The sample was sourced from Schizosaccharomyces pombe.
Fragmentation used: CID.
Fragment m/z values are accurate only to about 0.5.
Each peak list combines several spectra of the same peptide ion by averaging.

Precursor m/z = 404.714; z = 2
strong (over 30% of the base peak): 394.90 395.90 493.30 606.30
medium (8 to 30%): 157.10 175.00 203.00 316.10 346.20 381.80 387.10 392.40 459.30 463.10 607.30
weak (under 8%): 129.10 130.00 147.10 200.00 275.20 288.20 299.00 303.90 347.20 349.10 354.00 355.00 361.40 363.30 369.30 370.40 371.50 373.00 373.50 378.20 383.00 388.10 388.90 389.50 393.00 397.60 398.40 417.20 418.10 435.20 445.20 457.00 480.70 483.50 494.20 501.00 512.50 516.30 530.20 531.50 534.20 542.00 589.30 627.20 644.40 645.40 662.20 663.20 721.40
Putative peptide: SDLFAQK [very strong, 99%]
Chemical formula: C36H57N9O12 | Protein match: TPR repeat protein oca3 (oca3, O60110) | Protein positions: 265-271 | Residues the ladder does not order: none
Assigned peaks:
147.10 → y1
275.20 → y2
346.20 → y3
493.30 → y4
606.30 → y5
721.40 → y6
203.00 → b2
316.10 → b3
463.10 → b4
534.20 → b5
662.20 → b6
130.00 → y1-NH3
589.30 → y5-NH3
445.20 → b4-H2O
175.00 → a2
288.20 → a3
395.90 → precursor-H2O²⁺
494.20 → y4 iso1
607.30 → y5 iso1
663.20 → b6 iso1